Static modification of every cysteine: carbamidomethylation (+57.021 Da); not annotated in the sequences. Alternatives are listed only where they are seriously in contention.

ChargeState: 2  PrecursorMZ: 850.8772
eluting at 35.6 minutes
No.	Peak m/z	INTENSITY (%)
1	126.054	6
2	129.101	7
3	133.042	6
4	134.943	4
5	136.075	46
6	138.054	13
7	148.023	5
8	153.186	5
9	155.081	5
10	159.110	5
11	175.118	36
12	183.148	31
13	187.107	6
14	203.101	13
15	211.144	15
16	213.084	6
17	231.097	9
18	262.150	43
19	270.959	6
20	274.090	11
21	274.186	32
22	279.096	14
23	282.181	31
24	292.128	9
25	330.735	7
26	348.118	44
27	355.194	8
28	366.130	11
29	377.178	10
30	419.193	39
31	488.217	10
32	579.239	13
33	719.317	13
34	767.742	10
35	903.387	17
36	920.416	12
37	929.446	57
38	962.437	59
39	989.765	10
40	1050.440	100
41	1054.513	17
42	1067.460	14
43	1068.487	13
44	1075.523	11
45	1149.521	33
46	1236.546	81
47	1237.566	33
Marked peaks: none made
Top hit: no peptide assigned
Neutral mass: 1699.740 Da

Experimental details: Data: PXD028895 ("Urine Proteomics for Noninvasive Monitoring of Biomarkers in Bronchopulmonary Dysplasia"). Sample: Homo sapiens. Experimental condition: material: urine; time: within 72 hours of birth; extract: MStern Blotting tryptic digest. Protein digestion was performed with trypsin. Instrument used: Q Exactive. Fragmentation used: HCD.